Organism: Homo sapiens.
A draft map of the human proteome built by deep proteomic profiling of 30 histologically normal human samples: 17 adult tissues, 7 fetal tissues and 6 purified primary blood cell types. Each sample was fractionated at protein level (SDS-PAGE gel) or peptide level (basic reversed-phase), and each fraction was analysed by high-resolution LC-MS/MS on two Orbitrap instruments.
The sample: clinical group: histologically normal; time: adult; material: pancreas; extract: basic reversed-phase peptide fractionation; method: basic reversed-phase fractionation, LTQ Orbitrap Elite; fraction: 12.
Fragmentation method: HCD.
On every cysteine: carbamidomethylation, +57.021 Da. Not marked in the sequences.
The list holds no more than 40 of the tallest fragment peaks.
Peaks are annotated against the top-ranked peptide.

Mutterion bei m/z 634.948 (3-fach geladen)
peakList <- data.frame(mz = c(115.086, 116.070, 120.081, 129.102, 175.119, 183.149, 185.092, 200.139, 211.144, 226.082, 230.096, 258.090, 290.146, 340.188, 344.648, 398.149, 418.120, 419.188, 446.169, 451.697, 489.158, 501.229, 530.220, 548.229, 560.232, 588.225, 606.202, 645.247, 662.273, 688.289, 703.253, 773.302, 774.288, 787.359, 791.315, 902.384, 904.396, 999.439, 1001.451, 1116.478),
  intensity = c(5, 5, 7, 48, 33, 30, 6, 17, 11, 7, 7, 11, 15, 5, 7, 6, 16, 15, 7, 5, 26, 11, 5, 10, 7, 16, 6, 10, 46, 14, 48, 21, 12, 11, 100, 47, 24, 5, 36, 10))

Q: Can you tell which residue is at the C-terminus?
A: R (arginine).

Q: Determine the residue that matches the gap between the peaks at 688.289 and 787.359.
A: That is a gap of 99.070, so it matches valine (V) (residue mass 99.068).

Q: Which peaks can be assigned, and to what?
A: 175.119 -> y(1) +R; 290.146 -> y(2) +D; 419.188 -> y(3) +E; 548.229 -> y(4) +E; 662.273 -> y(5) +N; 791.315 -> y(6) +E; 904.396 -> y(7) +I; 1001.451 -> y(8) +P; 501.229 -> y(8)++; 1116.478 -> y(9) +D; 200.139 -> b(2) +AK; 688.289 -> b(6); 344.648 -> b(6)++; 787.359 -> b(7) +V; 902.384 -> b(8) +D; 451.697 -> b(8)++; 999.439 -> b(9) +P; 530.220 -> y(4)-H2O; 645.247 -> y(5)-NH3; 773.302 -> y(6)-H2O; 774.288 -> y(6)-NH3; 183.149 -> int(PI-CO); 211.144 -> int(PI); 230.096 -> int(PC-CO); 258.090 -> int(PC); 340.188 -> int(PIE); 418.120 -> int(PCC); 446.169 -> int(CAVD); 489.158 -> int(PCCA); 588.225 -> int(PCCAV); 703.253 -> int(PCCAVD)

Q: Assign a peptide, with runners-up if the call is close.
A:
1. AKPCCAVDPIENEEDR (high)